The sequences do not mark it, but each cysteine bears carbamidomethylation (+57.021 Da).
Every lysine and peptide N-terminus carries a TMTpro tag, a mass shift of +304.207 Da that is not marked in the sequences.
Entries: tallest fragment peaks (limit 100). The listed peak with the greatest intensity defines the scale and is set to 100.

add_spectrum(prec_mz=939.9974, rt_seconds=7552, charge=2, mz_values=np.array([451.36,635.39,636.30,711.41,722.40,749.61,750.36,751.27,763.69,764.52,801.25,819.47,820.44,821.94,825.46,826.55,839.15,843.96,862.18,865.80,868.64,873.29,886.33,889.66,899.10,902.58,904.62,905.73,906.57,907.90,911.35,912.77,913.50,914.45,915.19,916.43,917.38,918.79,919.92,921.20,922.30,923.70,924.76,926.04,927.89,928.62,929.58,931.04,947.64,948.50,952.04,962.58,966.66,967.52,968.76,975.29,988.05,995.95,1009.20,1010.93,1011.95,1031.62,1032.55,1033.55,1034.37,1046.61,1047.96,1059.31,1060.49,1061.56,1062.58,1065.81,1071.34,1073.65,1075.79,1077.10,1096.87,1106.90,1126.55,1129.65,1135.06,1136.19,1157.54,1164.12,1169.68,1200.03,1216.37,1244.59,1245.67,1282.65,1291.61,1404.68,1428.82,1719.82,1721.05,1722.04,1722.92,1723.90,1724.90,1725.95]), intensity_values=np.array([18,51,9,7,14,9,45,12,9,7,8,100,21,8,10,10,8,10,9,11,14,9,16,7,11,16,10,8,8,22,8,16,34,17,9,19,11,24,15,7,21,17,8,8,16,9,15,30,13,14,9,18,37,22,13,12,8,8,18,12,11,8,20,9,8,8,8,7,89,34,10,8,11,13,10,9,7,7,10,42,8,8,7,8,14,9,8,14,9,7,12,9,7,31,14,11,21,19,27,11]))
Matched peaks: {"y5": 819.47, "b6": 1060.49, "y3 or b3": 635.39, "b4": 750.36, "y7": 1129.65, "y6": 966.66, "b5": 913.50, "b6 iso1": 1061.56, "precursor-H2O++": 931.04, "y6 iso1": 967.52, "y5 iso1": 820.44, "a6": 1032.55, "y1": 451.36, "b5 iso1": 914.45, "b8 or y8": 1244.59, "y4 or a4": 722.40, "b4 iso1": 751.27, "y9": 1404.68, "b7": 1157.54, "b10": 1428.82}
Proposed sequence: GICDYFPSPSK (prob. 99%)
Mods: only the fixed ones
Chemical formula: C73[13C]14H133N15[15N]4O24S
Theoretical neutral mass: 1877.9843 Da
Mass error: -2.1 ppm
Matched intensity: 40%
Organism: Homo sapiens
Residues whose order the peaks leave open: G1-I2, C3-D4, S8-S10

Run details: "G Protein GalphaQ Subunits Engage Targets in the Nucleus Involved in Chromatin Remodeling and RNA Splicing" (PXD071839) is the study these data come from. The sample under study is from Homo sapiens. Sample conditions: strain: HEK293A; material: cells; extract: streptavidin pulldown of biotinylated proteins; multiplexed conditions: Galphaq(Q209L)-TurboID, Galphaq(wild type)-TurboID, TurboID-CaaX control. The proteins had been digested by trypsin. The instrument in this experiment was Orbitrap Fusion; ions were fragmented by CID. MS2 resolution: low (0.5 m/z tolerance).